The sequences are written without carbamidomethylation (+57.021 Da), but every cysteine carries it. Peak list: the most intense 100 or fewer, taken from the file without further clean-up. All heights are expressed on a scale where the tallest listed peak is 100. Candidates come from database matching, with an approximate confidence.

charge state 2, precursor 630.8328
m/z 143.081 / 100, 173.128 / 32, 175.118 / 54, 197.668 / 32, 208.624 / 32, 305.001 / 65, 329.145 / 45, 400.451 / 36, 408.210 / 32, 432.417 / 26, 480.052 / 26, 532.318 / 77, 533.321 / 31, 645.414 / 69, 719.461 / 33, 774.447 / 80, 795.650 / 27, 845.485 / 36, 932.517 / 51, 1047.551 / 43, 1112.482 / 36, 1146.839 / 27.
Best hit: AAADSAELPLFR (confidence 99%)
Mods: none | Theoretical neutral mass: 1259.6510 Da | Mass error: +0.0 ppm | Explained intensity: 59% | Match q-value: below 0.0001 | Protein match: Enolase (eno, P9WNL1) | Protein's organism: Mycobacterium tuberculosis | Neutral mass: 1259.651 Da
Annotated peaks:
143.081 b2
175.118 y1
329.145 b4
532.318 y4
533.321 y4+i
645.414 y5
774.447 y6
845.485 y7
932.517 y8
1047.551 y9

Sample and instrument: The sample under study is from Mycobacterium tuberculosis. Experimental condition: material: cells; medium: Middlebrook 7H9 with OADC; extract: whole-cell lysate, in-gel trypsin digest. Cleaved with trypsin. Instrument: Q Exactive.